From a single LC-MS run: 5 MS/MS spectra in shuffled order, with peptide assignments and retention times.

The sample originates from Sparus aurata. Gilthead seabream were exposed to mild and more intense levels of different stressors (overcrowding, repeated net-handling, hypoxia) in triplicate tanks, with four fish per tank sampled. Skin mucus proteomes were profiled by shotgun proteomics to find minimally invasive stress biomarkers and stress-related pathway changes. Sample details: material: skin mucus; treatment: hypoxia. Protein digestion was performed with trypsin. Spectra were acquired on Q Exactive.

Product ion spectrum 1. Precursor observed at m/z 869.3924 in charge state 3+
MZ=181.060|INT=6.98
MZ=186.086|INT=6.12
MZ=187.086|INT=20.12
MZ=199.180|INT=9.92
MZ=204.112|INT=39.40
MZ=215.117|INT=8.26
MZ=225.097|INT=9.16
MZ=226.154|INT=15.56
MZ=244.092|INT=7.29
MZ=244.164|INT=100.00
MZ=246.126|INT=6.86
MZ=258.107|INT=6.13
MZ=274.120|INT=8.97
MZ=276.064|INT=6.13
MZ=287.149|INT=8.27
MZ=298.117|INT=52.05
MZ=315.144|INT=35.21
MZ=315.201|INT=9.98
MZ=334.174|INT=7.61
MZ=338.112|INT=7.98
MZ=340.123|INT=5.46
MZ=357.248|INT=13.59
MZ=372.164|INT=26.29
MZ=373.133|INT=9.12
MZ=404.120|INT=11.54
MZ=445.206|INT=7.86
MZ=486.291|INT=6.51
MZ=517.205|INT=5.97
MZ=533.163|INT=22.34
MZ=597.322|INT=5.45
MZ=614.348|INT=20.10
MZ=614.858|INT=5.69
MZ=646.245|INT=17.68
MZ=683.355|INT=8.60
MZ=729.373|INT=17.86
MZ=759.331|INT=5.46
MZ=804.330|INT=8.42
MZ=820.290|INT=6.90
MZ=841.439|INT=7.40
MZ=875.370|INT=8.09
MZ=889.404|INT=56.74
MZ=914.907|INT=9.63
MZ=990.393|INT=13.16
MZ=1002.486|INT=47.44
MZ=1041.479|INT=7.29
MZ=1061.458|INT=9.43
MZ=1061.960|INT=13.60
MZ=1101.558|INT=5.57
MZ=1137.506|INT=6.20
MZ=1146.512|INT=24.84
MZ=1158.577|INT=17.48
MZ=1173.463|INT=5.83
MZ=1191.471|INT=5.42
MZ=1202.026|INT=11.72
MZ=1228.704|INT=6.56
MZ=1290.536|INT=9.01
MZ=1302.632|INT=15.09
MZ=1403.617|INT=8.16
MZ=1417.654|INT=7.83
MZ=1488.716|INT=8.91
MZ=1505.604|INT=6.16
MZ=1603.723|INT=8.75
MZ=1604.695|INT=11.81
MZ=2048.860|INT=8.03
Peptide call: WQGIYMSHDADGSGVIC(cam)DQELPK
Reliability: very high
Peaks accounted for:
MZ=181.060|INT=6.98 (?)
MZ=186.086|INT=6.12 (QG internal)
MZ=187.086|INT=20.12 (?)
MZ=199.180|INT=9.92 (?)
MZ=204.112|INT=39.40 (?)
MZ=215.117|INT=8.26 (?)
MZ=225.097|INT=9.16 (SH internal)
MZ=226.154|INT=15.56 (y2-H2O)
MZ=244.092|INT=7.29 (DQ internal)
MZ=244.164|INT=100.00 (y2)
MZ=246.126|INT=6.86 (IC(cam)-CO internal)
MZ=258.107|INT=6.13 (QE internal)
MZ=274.120|INT=8.97 (IC(cam) internal)
MZ=276.064|INT=6.13 (C(cam)D internal)
MZ=287.149|INT=8.27 (a2)
MZ=298.117|INT=52.05 (b2-NH3)
MZ=315.144|INT=35.21 (b2)
MZ=315.201|INT=9.98 (?)
MZ=334.174|INT=7.61 (GIY internal)
MZ=338.112|INT=7.98 (?)
MZ=340.123|INT=5.46 (SHD internal)
MZ=357.248|INT=13.59 (y3)
MZ=372.164|INT=26.29 (b3)
MZ=373.133|INT=9.12 (DQE internal)
MZ=404.120|INT=11.54 (C(cam)DQ internal)
MZ=445.206|INT=7.86 (y7 2+)
MZ=486.291|INT=6.51 (y4)
MZ=517.205|INT=5.97 (IC(cam)DQ internal)
MZ=533.163|INT=22.34 (C(cam)DQE internal)
MZ=597.322|INT=5.45 (y5-NH3)
MZ=614.348|INT=20.10 (y5)
MZ=614.858|INT=5.69 (?)
MZ=646.245|INT=17.68 (?)
MZ=683.355|INT=8.60 (?)
MZ=729.373|INT=17.86 (y6)
MZ=759.331|INT=5.46 (?)
MZ=804.330|INT=8.42 (?)
MZ=820.290|INT=6.90 (?)
MZ=841.439|INT=7.40 (?)
MZ=875.370|INT=8.09 (?)
MZ=889.404|INT=56.74 (y7)
MZ=914.907|INT=9.63 (?)
MZ=990.393|INT=13.16 (?)
MZ=1002.486|INT=47.44 (y8)
MZ=1041.479|INT=7.29 (?)
MZ=1061.458|INT=9.43 (y19 2+)
MZ=1061.960|INT=13.60 (y19 2+ iso1)
MZ=1101.558|INT=5.57 (y9)
MZ=1137.506|INT=6.20 (y21-H2O 2+)
MZ=1146.512|INT=24.84 (y21 2+)
MZ=1158.577|INT=17.48 (y10)
MZ=1173.463|INT=5.83 (?)
MZ=1191.471|INT=5.42 (?)
MZ=1202.026|INT=11.72 (y22-NH3 2+)
MZ=1228.704|INT=6.56 (?)
MZ=1290.536|INT=9.01 (?)
MZ=1302.632|INT=15.09 (y12)
MZ=1403.617|INT=8.16 (?)
MZ=1417.654|INT=7.83 (y13)
MZ=1488.716|INT=8.91 (?)
MZ=1505.604|INT=6.16 (b14)
MZ=1603.723|INT=8.75 (y15)
MZ=1604.695|INT=11.81 (?)
MZ=2048.860|INT=8.03 (?)
RT: 106.4 min

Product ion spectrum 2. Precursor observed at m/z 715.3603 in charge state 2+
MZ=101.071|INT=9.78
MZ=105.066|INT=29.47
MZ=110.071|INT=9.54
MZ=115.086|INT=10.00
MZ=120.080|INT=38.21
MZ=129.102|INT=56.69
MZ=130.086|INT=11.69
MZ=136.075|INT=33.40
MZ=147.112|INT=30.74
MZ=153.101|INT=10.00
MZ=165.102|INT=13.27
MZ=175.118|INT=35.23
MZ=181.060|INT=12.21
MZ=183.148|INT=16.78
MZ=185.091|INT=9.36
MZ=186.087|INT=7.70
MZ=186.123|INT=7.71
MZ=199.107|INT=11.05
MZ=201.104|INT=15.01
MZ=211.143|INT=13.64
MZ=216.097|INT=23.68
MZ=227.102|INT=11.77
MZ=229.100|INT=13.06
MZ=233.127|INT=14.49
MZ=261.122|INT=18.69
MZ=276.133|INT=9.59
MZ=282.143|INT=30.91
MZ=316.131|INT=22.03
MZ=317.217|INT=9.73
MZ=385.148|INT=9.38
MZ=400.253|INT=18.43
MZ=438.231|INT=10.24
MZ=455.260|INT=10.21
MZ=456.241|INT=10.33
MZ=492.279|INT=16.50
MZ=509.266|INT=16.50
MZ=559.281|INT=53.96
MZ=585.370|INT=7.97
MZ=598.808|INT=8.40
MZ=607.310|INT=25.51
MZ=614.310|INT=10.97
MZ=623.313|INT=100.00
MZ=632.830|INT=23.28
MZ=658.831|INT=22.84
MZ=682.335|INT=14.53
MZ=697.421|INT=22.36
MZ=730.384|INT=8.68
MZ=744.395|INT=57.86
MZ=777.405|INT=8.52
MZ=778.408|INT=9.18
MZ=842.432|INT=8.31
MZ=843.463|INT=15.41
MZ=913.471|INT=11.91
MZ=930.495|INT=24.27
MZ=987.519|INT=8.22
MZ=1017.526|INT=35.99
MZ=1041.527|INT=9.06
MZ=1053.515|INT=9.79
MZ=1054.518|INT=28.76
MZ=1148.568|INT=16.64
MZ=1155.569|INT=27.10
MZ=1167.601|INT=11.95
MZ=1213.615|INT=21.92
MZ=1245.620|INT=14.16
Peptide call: (ac)-AAPMSSVGKPSAER
Reliability: very high
Peaks accounted for:
MZ=101.071|INT=9.78 (?)
MZ=105.066|INT=29.47 (?)
MZ=110.071|INT=9.54 (?)
MZ=115.086|INT=10.00 (?)
MZ=120.080|INT=38.21 (?)
MZ=129.102|INT=56.69 (?)
MZ=130.086|INT=11.69 (?)
MZ=136.075|INT=33.40 (?)
MZ=147.112|INT=30.74 (?)
MZ=153.101|INT=10.00 (?)
MZ=165.102|INT=13.27 (?)
MZ=175.118|INT=35.23 (y1)
MZ=181.060|INT=12.21 (?)
MZ=183.148|INT=16.78 (?)
MZ=185.091|INT=9.36 (b2)
MZ=186.087|INT=7.70 (?)
MZ=186.123|INT=7.71 (?)
MZ=199.107|INT=11.05 (?)
MZ=201.104|INT=15.01 (?)
MZ=211.143|INT=13.64 (?)
MZ=216.097|INT=23.68 (?)
MZ=227.102|INT=11.77 (?)
MZ=229.100|INT=13.06 (?)
MZ=233.127|INT=14.49 (?)
MZ=261.122|INT=18.69 (?)
MZ=276.133|INT=9.59 (?)
MZ=282.143|INT=30.91 (b3)
MZ=316.131|INT=22.03 (PMS internal)
MZ=317.217|INT=9.73 (?)
MZ=385.148|INT=9.38 (?)
MZ=400.253|INT=18.43 (?)
MZ=438.231|INT=10.24 (?)
MZ=455.260|INT=10.21 (?)
MZ=456.241|INT=10.33 (?)
MZ=492.279|INT=16.50 (?)
MZ=509.266|INT=16.50 (y10 2+)
MZ=559.281|INT=53.96 (y5)
MZ=585.370|INT=7.97 (?)
MZ=598.808|INT=8.40 (?)
MZ=607.310|INT=25.51 (?)
MZ=614.310|INT=10.97 (y12-H2O 2+)
MZ=623.313|INT=100.00 (y12 2+)
MZ=632.830|INT=23.28 (?)
MZ=658.831|INT=22.84 (y13 2+)
MZ=682.335|INT=14.53 (?)
MZ=697.421|INT=22.36 (?)
MZ=730.384|INT=8.68 (?)
MZ=744.395|INT=57.86 (y7)
MZ=777.405|INT=8.52 (?)
MZ=778.408|INT=9.18 (?)
MZ=842.432|INT=8.31 (?)
MZ=843.463|INT=15.41 (y8)
MZ=913.471|INT=11.91 (y9-NH3)
MZ=930.495|INT=24.27 (y9)
MZ=987.519|INT=8.22 (?)
MZ=1017.526|INT=35.99 (y10)
MZ=1041.527|INT=9.06 (?)
MZ=1053.515|INT=9.79 (?)
MZ=1054.518|INT=28.76 (?)
MZ=1148.568|INT=16.64 (y11)
MZ=1155.569|INT=27.10 (?)
MZ=1167.601|INT=11.95 (?)
MZ=1213.615|INT=21.92 (?)
MZ=1245.620|INT=14.16 (y12)
RT: 39.0 min

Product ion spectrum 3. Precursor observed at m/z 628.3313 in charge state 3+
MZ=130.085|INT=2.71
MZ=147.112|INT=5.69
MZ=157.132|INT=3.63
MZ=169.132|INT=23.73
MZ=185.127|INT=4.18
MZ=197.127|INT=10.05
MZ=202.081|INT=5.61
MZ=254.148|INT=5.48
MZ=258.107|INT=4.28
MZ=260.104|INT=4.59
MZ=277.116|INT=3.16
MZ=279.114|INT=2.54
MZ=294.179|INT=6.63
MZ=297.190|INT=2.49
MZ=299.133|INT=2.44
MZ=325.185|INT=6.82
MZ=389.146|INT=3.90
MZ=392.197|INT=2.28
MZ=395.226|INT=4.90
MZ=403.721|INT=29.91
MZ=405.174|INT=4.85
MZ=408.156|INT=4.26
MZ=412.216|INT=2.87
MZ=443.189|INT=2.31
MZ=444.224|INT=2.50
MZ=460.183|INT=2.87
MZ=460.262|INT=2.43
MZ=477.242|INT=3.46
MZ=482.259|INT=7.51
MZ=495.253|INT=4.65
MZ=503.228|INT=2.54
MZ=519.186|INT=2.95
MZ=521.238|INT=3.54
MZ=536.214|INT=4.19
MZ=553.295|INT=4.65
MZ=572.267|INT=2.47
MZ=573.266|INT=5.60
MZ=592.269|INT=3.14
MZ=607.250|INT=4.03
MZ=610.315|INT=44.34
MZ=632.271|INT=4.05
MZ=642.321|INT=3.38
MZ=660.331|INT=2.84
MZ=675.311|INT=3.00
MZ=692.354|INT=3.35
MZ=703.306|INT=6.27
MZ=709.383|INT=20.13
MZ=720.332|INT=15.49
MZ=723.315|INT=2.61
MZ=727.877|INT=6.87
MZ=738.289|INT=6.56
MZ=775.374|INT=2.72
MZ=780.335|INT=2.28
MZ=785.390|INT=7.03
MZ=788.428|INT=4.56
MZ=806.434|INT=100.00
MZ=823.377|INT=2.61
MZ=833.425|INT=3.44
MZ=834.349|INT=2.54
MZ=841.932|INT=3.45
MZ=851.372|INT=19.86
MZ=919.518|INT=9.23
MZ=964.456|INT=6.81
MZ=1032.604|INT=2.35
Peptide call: LAMQEFMILPVGASTFK
Reliability: very high
Peaks accounted for:
MZ=130.085|INT=2.71 (y1-NH3)
MZ=147.112|INT=5.69 (y1)
MZ=157.132|INT=3.63 (a2)
MZ=169.132|INT=23.73 (PV-CO internal)
MZ=185.127|INT=4.18 (b2)
MZ=197.127|INT=10.05 (PV internal)
MZ=202.081|INT=5.61 (?)
MZ=254.148|INT=5.48 (PVG internal)
MZ=258.107|INT=4.28 (QE internal)
MZ=260.104|INT=4.59 (MQ internal)
MZ=277.116|INT=3.16 (EF internal)
MZ=279.114|INT=2.54 (FM internal)
MZ=294.179|INT=6.63 (y2)
MZ=297.190|INT=2.49 (?)
MZ=299.133|INT=2.44 (?)
MZ=325.185|INT=6.82 (PVGA internal)
MZ=389.146|INT=3.90 (MQE internal)
MZ=392.197|INT=2.28 (FMI internal)
MZ=395.226|INT=4.90 (y3)
MZ=403.721|INT=29.91 (y8 2+)
MZ=405.174|INT=4.85 (QEF internal)
MZ=408.156|INT=4.26 (EFM internal)
MZ=412.216|INT=2.87 (PVGAS internal)
MZ=443.189|INT=2.31 (?)
MZ=444.224|INT=2.50 (b4)
MZ=460.183|INT=2.87 (AMQE internal)
MZ=460.262|INT=2.43 (y9 2+)
MZ=477.242|INT=3.46 (?)
MZ=482.259|INT=7.51 (y4)
MZ=495.253|INT=4.65 (?)
MZ=503.228|INT=2.54 (?)
MZ=519.186|INT=2.95 (?)
MZ=521.238|INT=3.54 (EFMI internal)
MZ=536.214|INT=4.19 (MQEF internal)
MZ=553.295|INT=4.65 (y5)
MZ=572.267|INT=2.47 (?)
MZ=573.266|INT=5.60 (b5)
MZ=592.269|INT=3.14 (?)
MZ=607.250|INT=4.03 (?)
MZ=610.315|INT=44.34 (y6)
MZ=632.271|INT=4.05 (?)
MZ=642.321|INT=3.38 (?)
MZ=660.331|INT=2.84 (?)
MZ=675.311|INT=3.00 (?)
MZ=692.354|INT=3.35 (y7-NH3)
MZ=703.306|INT=6.27 (b6-NH3)
MZ=709.383|INT=20.13 (y7)
MZ=720.332|INT=15.49 (b6)
MZ=723.315|INT=2.61 (?)
MZ=727.877|INT=6.87 (?)
MZ=738.289|INT=6.56 (?)
MZ=775.374|INT=2.72 (?)
MZ=780.335|INT=2.28 (?)
MZ=785.390|INT=7.03 (?)
MZ=788.428|INT=4.56 (y8-H2O)
MZ=806.434|INT=100.00 (y8)
MZ=823.377|INT=2.61 (a7)
MZ=833.425|INT=3.44 (?)
MZ=834.349|INT=2.54 (b7-NH3)
MZ=841.932|INT=3.45 (?)
MZ=851.372|INT=19.86 (b7)
MZ=919.518|INT=9.23 (y9)
MZ=964.456|INT=6.81 (b8)
MZ=1032.604|INT=2.35 (y10)
RT: 145.6 min

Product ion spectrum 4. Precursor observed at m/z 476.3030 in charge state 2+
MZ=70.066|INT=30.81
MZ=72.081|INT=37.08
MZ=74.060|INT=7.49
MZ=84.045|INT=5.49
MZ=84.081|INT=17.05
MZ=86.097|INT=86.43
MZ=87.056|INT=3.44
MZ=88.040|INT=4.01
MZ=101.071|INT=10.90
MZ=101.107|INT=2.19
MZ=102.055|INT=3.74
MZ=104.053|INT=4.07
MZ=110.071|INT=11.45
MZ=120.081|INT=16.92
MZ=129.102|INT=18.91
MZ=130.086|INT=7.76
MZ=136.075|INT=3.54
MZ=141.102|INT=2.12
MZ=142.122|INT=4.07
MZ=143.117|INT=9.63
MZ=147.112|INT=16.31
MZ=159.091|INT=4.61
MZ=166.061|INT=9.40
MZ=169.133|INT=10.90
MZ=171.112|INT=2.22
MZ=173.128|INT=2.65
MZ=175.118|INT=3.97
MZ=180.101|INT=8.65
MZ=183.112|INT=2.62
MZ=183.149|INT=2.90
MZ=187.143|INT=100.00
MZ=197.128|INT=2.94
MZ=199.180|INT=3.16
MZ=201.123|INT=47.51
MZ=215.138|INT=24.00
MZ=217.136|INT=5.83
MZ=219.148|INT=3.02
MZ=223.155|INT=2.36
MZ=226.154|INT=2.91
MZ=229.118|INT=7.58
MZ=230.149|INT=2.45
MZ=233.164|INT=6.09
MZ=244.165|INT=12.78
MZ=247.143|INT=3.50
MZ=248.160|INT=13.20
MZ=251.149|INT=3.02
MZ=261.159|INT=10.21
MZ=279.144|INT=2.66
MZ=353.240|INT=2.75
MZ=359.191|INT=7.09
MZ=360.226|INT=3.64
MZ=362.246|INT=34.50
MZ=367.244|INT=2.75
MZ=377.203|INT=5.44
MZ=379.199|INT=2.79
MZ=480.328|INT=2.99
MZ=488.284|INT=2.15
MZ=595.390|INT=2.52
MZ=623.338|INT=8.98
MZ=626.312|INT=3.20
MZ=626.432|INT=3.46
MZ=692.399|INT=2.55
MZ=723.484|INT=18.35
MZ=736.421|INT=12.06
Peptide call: DLPLRIPK
Reliability: very high
Peaks accounted for:
MZ=70.066|INT=30.81 (immonium P)
MZ=72.081|INT=37.08 (?)
MZ=74.060|INT=7.49 (?)
MZ=84.045|INT=5.49 (?)
MZ=84.081|INT=17.05 (immonium K-NH3)
MZ=86.097|INT=86.43 (immonium L/I)
MZ=87.056|INT=3.44 (?)
MZ=88.040|INT=4.01 (a1)
MZ=101.071|INT=10.90 (?)
MZ=101.107|INT=2.19 (immonium K)
MZ=102.055|INT=3.74 (?)
MZ=104.053|INT=4.07 (?)
MZ=110.071|INT=11.45 (?)
MZ=120.081|INT=16.92 (?)
MZ=129.102|INT=18.91 (y1-H2O)
MZ=130.086|INT=7.76 (y1-NH3)
MZ=136.075|INT=3.54 (?)
MZ=141.102|INT=2.12 (?)
MZ=142.122|INT=4.07 (?)
MZ=143.117|INT=9.63 (?)
MZ=147.112|INT=16.31 (y1)
MZ=159.091|INT=4.61 (?)
MZ=166.061|INT=9.40 (?)
MZ=169.133|INT=10.90 (?)
MZ=171.112|INT=2.22 (?)
MZ=173.128|INT=2.65 (?)
MZ=175.118|INT=3.97 (?)
MZ=180.101|INT=8.65 (?)
MZ=183.112|INT=2.62 (?)
MZ=183.149|INT=2.90 (?)
MZ=187.143|INT=100.00 (?)
MZ=197.128|INT=2.94 (?)
MZ=199.180|INT=3.16 (?)
MZ=201.123|INT=47.51 (a2)
MZ=215.138|INT=24.00 (?)
MZ=217.136|INT=5.83 (?)
MZ=219.148|INT=3.02 (?)
MZ=223.155|INT=2.36 (?)
MZ=226.154|INT=2.91 (y2-H2O)
MZ=229.118|INT=7.58 (b2)
MZ=230.149|INT=2.45 (?)
MZ=233.164|INT=6.09 (?)
MZ=244.165|INT=12.78 (y2)
MZ=247.143|INT=3.50 (?)
MZ=248.160|INT=13.20 (?)
MZ=251.149|INT=3.02 (?)
MZ=261.159|INT=10.21 (?)
MZ=279.144|INT=2.66 (?)
MZ=353.240|INT=2.75 (?)
MZ=359.191|INT=7.09 (?)
MZ=360.226|INT=3.64 (?)
MZ=362.246|INT=34.50 (y6 2+)
MZ=367.244|INT=2.75 (PLR internal)
MZ=377.203|INT=5.44 (?)
MZ=379.199|INT=2.79 (?)
MZ=480.328|INT=2.99 (LPLR internal)
MZ=488.284|INT=2.15 (?)
MZ=595.390|INT=2.52 (?)
MZ=623.338|INT=8.98 (?)
MZ=626.312|INT=3.20 (?)
MZ=626.432|INT=3.46 (y5)
MZ=692.399|INT=2.55 (?)
MZ=723.484|INT=18.35 (y6)
MZ=736.421|INT=12.06 (?)
RT: 66.1 min

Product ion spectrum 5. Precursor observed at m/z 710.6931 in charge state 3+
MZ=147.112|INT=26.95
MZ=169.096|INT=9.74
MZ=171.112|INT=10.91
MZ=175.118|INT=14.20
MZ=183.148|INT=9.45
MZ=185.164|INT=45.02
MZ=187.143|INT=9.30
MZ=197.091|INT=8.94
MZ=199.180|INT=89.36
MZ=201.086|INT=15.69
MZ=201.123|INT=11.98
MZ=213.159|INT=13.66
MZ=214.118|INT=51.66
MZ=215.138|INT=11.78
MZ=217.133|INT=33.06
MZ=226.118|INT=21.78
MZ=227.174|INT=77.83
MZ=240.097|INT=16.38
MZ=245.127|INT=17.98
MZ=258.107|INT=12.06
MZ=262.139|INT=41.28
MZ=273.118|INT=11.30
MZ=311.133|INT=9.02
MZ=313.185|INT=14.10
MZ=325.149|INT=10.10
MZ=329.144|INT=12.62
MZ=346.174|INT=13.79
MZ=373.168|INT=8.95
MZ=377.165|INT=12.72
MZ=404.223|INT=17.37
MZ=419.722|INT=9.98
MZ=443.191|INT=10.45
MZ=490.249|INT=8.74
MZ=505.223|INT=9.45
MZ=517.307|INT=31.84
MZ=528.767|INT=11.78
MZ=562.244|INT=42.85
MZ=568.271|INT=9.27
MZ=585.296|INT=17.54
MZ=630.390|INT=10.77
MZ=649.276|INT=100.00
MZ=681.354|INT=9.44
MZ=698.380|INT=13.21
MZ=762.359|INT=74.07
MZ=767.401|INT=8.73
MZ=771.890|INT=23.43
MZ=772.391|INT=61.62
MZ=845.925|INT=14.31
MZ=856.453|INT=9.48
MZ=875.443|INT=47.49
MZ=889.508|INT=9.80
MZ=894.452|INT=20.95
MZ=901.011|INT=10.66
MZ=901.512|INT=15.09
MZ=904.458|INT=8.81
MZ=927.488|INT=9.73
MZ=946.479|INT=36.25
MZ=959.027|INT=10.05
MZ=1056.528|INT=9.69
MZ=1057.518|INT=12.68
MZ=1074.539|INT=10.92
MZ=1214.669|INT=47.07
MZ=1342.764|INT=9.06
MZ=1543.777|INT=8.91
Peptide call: VNVSNALSAAEQALLSGNEDK
Reliability: very high
Peaks accounted for:
MZ=147.112|INT=26.95 (y1)
MZ=169.096|INT=9.74 (?)
MZ=171.112|INT=10.91 (?)
MZ=175.118|INT=14.20 (?)
MZ=183.148|INT=9.45 (?)
MZ=185.164|INT=45.02 (?)
MZ=187.143|INT=9.30 (?)
MZ=197.091|INT=8.94 (b2-NH3)
MZ=199.180|INT=89.36 (LL-CO internal)
MZ=201.086|INT=15.69 (AE internal)
MZ=201.123|INT=11.98 (LS internal)
MZ=213.159|INT=13.66 (?)
MZ=214.118|INT=51.66 (b2)
MZ=215.138|INT=11.78 (?)
MZ=217.133|INT=33.06 (?)
MZ=226.118|INT=21.78 (?)
MZ=227.174|INT=77.83 (LL internal)
MZ=240.097|INT=16.38 (EQ-H2O internal)
MZ=245.127|INT=17.98 (?)
MZ=258.107|INT=12.06 (EQ internal)
MZ=262.139|INT=41.28 (y2)
MZ=273.118|INT=11.30 (SNA internal)
MZ=311.133|INT=9.02 (AEQ-H2O internal)
MZ=313.185|INT=14.10 (b3)
MZ=325.149|INT=10.10 (?)
MZ=329.144|INT=12.62 (AEQ internal)
MZ=346.174|INT=13.79 (?)
MZ=373.168|INT=8.95 (y3-H2O)
MZ=377.165|INT=12.72 (?)
MZ=404.223|INT=17.37 (?)
MZ=419.722|INT=9.98 (?)
MZ=443.191|INT=10.45 (?)
MZ=490.249|INT=8.74 (?)
MZ=505.223|INT=9.45 (y4)
MZ=517.307|INT=31.84 (?)
MZ=528.767|INT=11.78 (y10-H2O 2+)
MZ=562.244|INT=42.85 (y5)
MZ=568.271|INT=9.27 (b6-NH3)
MZ=585.296|INT=17.54 (b6)
MZ=630.390|INT=10.77 (?)
MZ=649.276|INT=100.00 (y6)
MZ=681.354|INT=9.44 (b7-NH3)
MZ=698.380|INT=13.21 (b7)
MZ=762.359|INT=74.07 (y7)
MZ=767.401|INT=8.73 (b8-H2O)
MZ=771.890|INT=23.43 (?)
MZ=772.391|INT=61.62 (?)
MZ=845.925|INT=14.31 (?)
MZ=856.453|INT=9.48 (b9)
MZ=875.443|INT=47.49 (y8)
MZ=889.508|INT=9.80 (?)
MZ=894.452|INT=20.95 (?)
MZ=901.011|INT=10.66 (?)
MZ=901.512|INT=15.09 (?)
MZ=904.458|INT=8.81 (?)
MZ=927.488|INT=9.73 (b10)
MZ=946.479|INT=36.25 (y9)
MZ=959.027|INT=10.05 (?)
MZ=1056.528|INT=9.69 (b11)
MZ=1057.518|INT=12.68 (y10-NH3)
MZ=1074.539|INT=10.92 (y10)
MZ=1214.669|INT=47.07 (?)
MZ=1342.764|INT=9.06 (?)
MZ=1543.777|INT=8.91 (?)
RT: 143.0 min